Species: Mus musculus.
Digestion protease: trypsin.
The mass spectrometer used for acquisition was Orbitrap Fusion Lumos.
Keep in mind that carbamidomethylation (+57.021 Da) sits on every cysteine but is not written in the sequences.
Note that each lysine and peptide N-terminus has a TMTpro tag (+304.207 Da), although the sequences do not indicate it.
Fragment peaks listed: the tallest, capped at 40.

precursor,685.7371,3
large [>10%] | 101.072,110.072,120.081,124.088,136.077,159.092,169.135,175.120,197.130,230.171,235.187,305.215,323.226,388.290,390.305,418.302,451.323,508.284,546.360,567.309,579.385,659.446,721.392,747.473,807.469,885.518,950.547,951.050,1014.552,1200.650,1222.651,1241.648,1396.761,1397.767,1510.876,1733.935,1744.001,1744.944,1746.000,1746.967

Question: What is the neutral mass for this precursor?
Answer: Mass (neutral) 2054.189 Da, computed as (m/z − 1.00728) × 3.

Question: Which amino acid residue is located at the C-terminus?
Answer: Arginine (R).

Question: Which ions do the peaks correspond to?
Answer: {"y1+": 175.120, "y4+": 885.518, "y5+": 1014.552, "y6+": 1200.650, "y8+": 1396.761, "b1+": 418.302, "b2+": 546.360, "b3+": 659.446, "a1+": 390.305, "int PV-CO": 169.135, "int PV": 197.130, "Q immonium": 101.072, "Y immonium": 136.077, "W immonium": 159.092, "whole tag": 305.215, "y8+ M+1": 1397.767}

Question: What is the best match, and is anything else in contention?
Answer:
* LQLPVWEYKDR: 0.99

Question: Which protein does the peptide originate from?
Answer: ATP-dependent RNA helicase DHX15 (Dhx15, O35286), residues 135 to 145.

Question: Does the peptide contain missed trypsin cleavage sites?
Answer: Yes, 1: after K9.

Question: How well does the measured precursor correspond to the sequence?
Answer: The theoretical m/z is 685.7343, which gives an error of +4.1 ppm.

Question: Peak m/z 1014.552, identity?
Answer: For m/z 1014.552, the assignment is y5+: the last 5 residues (EYKDR), charge 1+.